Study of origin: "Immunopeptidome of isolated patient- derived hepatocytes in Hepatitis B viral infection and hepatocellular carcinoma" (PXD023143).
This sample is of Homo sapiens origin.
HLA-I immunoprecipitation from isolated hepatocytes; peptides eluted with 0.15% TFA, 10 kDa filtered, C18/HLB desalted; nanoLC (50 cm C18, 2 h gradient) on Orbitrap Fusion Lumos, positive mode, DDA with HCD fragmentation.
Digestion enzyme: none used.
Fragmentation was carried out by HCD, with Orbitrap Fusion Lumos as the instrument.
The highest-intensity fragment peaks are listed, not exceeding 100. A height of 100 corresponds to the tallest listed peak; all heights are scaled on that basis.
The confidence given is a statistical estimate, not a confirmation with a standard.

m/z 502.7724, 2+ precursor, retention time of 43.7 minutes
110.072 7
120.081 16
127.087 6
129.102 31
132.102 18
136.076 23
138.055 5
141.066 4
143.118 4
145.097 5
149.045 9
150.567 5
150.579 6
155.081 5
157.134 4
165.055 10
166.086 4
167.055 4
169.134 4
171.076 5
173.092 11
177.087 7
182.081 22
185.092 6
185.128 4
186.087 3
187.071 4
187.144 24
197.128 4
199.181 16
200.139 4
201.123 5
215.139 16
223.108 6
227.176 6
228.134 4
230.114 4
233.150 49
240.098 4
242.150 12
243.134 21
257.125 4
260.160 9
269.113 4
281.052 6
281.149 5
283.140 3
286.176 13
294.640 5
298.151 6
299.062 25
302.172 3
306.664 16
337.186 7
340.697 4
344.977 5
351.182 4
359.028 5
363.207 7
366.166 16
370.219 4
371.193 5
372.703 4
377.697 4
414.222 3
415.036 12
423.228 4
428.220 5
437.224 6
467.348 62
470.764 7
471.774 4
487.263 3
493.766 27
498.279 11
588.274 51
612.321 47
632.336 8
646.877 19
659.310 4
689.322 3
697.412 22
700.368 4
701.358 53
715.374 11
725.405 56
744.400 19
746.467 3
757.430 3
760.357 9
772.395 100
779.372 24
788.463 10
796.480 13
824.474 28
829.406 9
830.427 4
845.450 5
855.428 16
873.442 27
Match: TQRSDIATL
Assignment confidence: confident, 98%
Modified residues: none; Calculated monoisotopic mass: 1003.5298 Da; Precursor mass error: +0.4 ppm; Explained intensity: 34%; Organism: Homo sapiens
Ions assigned:
132.102 y1
215.139 y2-H2O
230.114 b2
233.150 y2
286.176 y3-H2O
294.640 b5^2
351.182 b6^2
377.697 b7-H2O^2
428.220 b8-H2O^2
437.224 b8^2
493.766 precursor-H2O^2
588.274 b5
701.358 b6
744.400 a7
772.395 b7
845.450 a8
855.428 b8-H2O
873.442 b8